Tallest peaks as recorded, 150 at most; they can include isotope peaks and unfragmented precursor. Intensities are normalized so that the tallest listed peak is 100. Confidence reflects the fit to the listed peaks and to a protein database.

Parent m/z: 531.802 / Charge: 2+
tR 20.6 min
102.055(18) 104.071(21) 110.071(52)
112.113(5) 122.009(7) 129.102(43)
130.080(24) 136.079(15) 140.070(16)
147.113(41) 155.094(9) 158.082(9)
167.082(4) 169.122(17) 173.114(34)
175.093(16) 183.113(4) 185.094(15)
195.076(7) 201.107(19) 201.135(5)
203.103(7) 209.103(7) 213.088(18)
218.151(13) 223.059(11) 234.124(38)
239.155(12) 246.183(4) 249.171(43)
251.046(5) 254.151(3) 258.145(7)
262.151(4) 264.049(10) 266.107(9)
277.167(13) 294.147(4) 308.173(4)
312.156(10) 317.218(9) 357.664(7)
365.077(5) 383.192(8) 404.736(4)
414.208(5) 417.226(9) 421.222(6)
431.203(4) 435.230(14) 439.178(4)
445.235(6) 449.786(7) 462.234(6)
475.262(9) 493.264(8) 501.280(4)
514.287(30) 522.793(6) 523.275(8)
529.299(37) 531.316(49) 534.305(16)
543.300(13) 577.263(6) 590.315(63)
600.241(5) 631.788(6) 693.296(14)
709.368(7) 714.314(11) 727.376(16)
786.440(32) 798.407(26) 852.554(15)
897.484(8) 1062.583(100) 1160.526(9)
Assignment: (+26)-LHSAVPDVAK (prob. 0.80)
Interpreted peaks:
147.113  y_1+
218.151  y_2+
317.218  y_3+
529.299  y_5+
786.440  y_8+
277.167  b_2+
435.230  b_4+
534.305  b_5+
129.102  y_1-H2O+
417.226  b_4-H2O+
112.113  a_1+
249.171  a_2+
522.793  p-H2O++
258.145  int. SAV
312.156  int. VPD
383.192  int. AVPD
110.071  immonium H

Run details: In terms of species, the sample is from Arabidopsis thaliana. Peptides were generated by digestion with trypsin. Acquired on Orbitrap Exploris 480.